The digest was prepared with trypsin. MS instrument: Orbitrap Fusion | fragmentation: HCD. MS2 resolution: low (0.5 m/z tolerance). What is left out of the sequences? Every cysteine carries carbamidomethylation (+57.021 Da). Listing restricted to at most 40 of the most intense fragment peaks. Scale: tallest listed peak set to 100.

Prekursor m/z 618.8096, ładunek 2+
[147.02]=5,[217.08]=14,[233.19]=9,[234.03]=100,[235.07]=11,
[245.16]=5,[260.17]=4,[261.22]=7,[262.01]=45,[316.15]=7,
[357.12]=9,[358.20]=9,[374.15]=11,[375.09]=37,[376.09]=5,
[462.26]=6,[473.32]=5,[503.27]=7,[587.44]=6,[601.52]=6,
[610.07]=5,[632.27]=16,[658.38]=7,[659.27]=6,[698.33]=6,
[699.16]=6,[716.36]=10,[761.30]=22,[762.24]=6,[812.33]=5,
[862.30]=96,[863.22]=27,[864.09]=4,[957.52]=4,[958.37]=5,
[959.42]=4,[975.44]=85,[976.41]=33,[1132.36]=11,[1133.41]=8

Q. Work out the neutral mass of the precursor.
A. Neutral mass: 1235.605 Da; formula: (m/z − 1.00728) × 2.

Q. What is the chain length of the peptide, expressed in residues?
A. Residue count: 10.

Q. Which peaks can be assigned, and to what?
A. [(147.02, "y1+ +K"), (260.17, "y2+ +I"), (374.15, "y3+ +N"), (503.27, "y4+ +E"), (632.27, "y5+ +E"), (761.30, "y6+ +E"), (862.30, "y7+ +T"), (975.44, "y8+ +L"), (262.01, "b2+ +NF"), (375.09, "b3+ +L"), (957.52, "y8-H2O+"), (958.37, "y8-NH3+"), (716.36, "b6-H2O+"), (234.03, "a2+"), (357.12, "b3-H2O+ or y3-NH3+"), (376.09, "b3+ M+1"), (762.24, "y6+ M+1"), (976.41, "y8+ M+1")]

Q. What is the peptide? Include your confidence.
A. NFLTEEENIK
P(correct): 99%

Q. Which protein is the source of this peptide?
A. DUF1292 domain-containing protein (HMPREF0389_01119, D6GQZ1), residues 6 to 15.